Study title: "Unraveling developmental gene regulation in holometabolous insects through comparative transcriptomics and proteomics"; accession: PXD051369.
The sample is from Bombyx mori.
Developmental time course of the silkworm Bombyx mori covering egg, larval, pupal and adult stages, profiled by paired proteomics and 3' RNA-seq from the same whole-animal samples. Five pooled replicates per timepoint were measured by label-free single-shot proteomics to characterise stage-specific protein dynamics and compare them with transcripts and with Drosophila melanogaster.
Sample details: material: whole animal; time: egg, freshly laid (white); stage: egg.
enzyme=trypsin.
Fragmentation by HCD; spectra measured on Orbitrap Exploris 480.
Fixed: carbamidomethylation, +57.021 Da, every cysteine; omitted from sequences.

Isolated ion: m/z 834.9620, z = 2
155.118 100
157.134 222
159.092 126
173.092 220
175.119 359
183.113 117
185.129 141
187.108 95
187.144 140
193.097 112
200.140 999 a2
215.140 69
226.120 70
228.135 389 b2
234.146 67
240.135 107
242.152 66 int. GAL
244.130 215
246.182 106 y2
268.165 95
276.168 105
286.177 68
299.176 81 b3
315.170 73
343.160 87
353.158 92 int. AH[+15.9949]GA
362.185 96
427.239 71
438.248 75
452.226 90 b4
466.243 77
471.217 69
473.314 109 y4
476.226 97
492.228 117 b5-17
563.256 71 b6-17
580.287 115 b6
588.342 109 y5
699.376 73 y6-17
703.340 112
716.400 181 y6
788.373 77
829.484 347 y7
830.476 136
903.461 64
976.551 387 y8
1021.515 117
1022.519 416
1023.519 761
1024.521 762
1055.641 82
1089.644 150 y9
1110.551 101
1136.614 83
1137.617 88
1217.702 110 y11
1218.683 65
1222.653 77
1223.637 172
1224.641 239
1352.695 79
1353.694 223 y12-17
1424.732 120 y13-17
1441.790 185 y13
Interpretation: NIAH[+15.9949]GALFLQDNLVK (leaning)